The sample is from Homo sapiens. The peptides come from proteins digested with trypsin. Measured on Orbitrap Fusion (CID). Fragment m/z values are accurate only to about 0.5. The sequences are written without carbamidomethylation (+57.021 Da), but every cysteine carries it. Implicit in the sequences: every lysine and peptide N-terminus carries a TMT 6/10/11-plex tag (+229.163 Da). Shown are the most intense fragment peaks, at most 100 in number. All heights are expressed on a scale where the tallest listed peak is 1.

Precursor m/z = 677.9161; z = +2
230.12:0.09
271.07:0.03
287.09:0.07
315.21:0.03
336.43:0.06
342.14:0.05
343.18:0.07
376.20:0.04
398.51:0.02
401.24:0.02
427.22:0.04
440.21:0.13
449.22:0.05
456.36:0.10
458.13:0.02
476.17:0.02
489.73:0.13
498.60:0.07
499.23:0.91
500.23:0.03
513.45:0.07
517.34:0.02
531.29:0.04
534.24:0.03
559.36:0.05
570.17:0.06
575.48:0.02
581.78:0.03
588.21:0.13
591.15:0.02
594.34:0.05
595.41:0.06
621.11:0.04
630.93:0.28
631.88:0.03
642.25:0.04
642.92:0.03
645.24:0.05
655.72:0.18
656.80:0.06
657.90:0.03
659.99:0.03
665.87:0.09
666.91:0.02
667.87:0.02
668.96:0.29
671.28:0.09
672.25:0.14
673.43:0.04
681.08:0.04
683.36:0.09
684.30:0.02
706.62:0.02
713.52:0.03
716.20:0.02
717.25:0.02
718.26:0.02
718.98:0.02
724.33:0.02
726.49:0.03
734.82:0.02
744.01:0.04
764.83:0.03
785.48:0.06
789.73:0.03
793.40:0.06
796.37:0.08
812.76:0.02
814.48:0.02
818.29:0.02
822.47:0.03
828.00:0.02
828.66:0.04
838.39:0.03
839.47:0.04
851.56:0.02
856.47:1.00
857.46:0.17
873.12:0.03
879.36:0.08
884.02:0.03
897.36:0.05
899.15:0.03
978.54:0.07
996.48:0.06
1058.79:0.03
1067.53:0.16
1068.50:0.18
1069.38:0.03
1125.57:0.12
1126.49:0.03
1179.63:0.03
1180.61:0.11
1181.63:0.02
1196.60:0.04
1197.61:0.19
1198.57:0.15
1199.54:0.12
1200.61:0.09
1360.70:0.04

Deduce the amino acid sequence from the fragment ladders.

Precursor (2+) at m/z 677.9161: neutral mass 1353.818 Da.

y ions, from the C-terminus, starting at water plus a proton (19.018):
y ion 458.13: +439.11 = an open gap
y ion 559.36: +101.23 = T
y ion 672.25: +112.89 = L/I
y ion 785.48: +113.23 = L/I
y ion 856.47: +70.99 = A
y ion 1068.50: +212.03 = a gap (could be D + P, or L/I + V, in either order)
From the last y ion to the whole peptide (MH+): 286.32 = G with the terminal +229.16

b series, N-terminal end first, starting from the mass of a proton (1.007):
b1 287.09: +286.08 = G with the terminal +229.16
b3 499.23: +212.14 = a gap (could be D + P, or L/I + V, in either order)
b4 570.17: +70.94 = A
b5 683.36: +113.19 = L/I
b6 796.37: +113.01 = L/I
b7 897.36: +100.99 = T
b8 996.48: +99.12 = V
b9 1067.53: +71.05 = A
b10 1180.61: +113.08 = L/I
Gap between the last b ion and the whole peptide (MH+, less water): 156.20 = R

What the steps support is G(212.14 Da)ALLTVALR; they leave the rest open. Any L could be I.

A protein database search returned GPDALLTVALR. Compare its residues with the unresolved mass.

The gap of 212.14 is PD, calculated 212.080.
Calculated mass 1353.818 Da; observed 1353.818 Da.

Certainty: very strong
Peak labels: y4 = 458.13; y5 = 559.36; y6 = 672.25; y7 = 785.48; y8 = 856.47; y10 = 1068.50; b1 = 287.09; b3 = 499.23; b4 = 570.17; b5 = 683.36; b6 = 796.37; b7 = 897.36; b8 = 996.48; b9 = 1067.53; b10 = 1180.61; y3-17 = 342.14; y4-18 = 440.21; y8-18 = 838.39; y8-17 = 839.47; b7-18 = 879.36; b8-18 = 978.54; p-18^2 = 668.96; b3 iso1 = 500.23; y6 iso1 = 673.43; b5 iso1 = 684.30; y8 iso1 = 857.46; y10 iso1 = 1069.38; b10 iso1 = 1181.63